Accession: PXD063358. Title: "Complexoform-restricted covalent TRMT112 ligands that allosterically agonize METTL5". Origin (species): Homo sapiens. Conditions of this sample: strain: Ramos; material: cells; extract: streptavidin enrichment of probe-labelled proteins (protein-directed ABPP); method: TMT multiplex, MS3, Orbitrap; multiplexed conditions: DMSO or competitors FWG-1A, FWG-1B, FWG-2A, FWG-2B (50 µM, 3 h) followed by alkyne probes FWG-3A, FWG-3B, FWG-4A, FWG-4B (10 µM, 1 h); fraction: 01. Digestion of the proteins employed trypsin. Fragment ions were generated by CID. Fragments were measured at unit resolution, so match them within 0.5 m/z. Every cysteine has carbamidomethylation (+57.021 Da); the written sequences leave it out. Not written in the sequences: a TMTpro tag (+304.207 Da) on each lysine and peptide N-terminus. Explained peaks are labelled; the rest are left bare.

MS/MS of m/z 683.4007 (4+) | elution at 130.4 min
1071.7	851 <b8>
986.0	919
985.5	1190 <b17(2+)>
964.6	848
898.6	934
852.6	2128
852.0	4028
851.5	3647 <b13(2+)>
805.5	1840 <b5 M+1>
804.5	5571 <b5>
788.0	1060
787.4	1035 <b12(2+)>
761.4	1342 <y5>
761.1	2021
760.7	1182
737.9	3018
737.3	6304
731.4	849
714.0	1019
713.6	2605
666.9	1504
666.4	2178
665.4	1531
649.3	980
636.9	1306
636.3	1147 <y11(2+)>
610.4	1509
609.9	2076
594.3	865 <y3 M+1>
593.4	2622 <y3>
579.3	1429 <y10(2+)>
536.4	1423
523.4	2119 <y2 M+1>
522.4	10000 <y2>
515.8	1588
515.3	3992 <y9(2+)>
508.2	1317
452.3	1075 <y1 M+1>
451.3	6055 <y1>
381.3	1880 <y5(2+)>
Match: TLTALPGLFLQNQPGGGPAAAK
Probability correct: 90%
Calculated mass: 2729.5725 Da
Share of listed intensity explained: 52%
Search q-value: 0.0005
Protein: AP-4 complex subunit epsilon-1 (AP4E1, Q9UPM8)
Location: 8-29
Neutral mass: 2729.574 Da